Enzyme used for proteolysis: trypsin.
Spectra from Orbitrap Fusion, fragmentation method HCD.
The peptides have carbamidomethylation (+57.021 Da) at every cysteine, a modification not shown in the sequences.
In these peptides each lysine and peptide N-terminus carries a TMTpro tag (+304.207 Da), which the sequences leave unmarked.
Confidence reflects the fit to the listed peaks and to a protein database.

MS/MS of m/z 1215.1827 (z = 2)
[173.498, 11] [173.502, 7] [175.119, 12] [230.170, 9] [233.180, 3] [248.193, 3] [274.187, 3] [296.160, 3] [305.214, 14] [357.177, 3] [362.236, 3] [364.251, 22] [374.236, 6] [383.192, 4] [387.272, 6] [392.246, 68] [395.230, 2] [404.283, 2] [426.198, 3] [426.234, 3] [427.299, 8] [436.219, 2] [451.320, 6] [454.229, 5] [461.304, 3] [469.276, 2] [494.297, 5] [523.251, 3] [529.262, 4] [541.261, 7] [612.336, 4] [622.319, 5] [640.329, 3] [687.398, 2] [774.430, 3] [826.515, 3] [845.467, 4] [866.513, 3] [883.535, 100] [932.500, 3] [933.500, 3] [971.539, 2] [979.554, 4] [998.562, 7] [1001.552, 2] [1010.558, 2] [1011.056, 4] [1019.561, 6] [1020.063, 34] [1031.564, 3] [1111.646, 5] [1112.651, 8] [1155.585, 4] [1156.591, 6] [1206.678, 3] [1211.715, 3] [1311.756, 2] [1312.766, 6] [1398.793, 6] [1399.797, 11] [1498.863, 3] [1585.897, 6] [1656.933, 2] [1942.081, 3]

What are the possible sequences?
* SPPTSASVSTVIDGPTQILVR (99%)

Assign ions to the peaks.
175.119  y1
274.187  y2
387.272  y3
826.515  y7
883.535  y8
998.562  y9
1111.646  y10
1311.756  y12
1398.793  y13
1019.561  y20²⁺
392.246  b1
687.398  b4
774.430  b5
845.467  b6
932.500  b7
1031.564  b8
866.513  y8-NH3
1010.558  y20-H2O²⁺
1011.056  y20-NH3²⁺
364.251  a1
461.304  a2
1206.678  precursor-NH3²⁺
296.160  internal PPT
357.177  internal PTSA
383.192  internal PPTS
454.229  internal PPTSA
541.261  internal PPTSAS
305.214  intact tag
933.500  b7 isotope

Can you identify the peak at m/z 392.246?
The signal at m/z 392.246 corresponds to b1, namely the first residue (S), charge 1+.

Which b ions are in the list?
b1, b4, b5, b6, b7 and b8.